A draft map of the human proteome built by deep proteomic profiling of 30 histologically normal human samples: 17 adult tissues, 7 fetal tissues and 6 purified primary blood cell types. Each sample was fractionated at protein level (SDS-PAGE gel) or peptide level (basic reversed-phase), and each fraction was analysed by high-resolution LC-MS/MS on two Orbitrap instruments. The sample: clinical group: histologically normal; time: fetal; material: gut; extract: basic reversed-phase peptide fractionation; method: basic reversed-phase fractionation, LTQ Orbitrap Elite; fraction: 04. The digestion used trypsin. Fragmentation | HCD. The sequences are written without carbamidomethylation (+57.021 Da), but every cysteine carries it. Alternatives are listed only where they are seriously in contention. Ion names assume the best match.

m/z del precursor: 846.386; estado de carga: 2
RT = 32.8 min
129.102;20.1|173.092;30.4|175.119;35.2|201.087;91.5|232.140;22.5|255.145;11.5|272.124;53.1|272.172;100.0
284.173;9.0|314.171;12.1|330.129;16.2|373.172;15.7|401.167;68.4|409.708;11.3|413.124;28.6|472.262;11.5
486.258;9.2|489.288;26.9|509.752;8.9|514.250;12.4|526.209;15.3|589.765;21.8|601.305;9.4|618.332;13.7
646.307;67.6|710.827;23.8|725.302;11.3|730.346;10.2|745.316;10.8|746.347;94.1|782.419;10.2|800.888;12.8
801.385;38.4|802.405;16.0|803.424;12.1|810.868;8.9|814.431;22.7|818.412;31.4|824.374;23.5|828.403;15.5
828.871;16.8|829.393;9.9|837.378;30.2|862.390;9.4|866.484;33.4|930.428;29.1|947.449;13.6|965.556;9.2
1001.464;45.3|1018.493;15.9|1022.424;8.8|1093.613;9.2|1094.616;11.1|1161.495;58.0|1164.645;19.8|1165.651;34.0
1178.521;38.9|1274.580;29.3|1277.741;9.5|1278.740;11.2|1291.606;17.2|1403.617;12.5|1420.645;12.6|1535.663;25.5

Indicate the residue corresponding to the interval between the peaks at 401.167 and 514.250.
Gap: 113.083 | Match: leucine or isoleucine (L/I) | Residue mass: 113.084

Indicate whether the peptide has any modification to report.
No modifications to list.

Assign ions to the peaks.
173.092 → a2
175.119 → y1
201.087 → b2
232.140 → y2
272.124 → b3
314.171 → AEL internal
330.129 → EAE internal
373.172 → a4
401.167 → b4
409.708 → y7^2
472.262 → y4-17
486.258 → a5
489.288 → y4
509.752 → y9^2
514.250 → b5
589.765 → y10^2
601.305 → y5-17
618.332 → y5
646.307 → y11^2
710.827 → y12^2
730.346 → y6-17
745.316 → b7
746.347 → y13^2
801.385 → y7-17
810.868 → y14^2
818.412 → y7
837.378 → parent-18^2
930.428 → y8-17
947.449 → y8
1001.464 → y9-17
1018.493 → y9
1161.495 → y10-17
1178.521 → y10
1274.580 → y11-17
1291.606 → y11
1403.617 → y12-17
1420.645 → y12

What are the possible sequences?
AEAELCAEAEETRGR - 0.99

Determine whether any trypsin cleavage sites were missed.
The peptide has 1, after R13.

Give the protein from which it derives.
Myosin-14 (MYH14, Q7Z406), residues 915 to 929.

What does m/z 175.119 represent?
The ion y1 gives the peak at m/z 175.119; it corresponds to the last residue (R), charge 1+.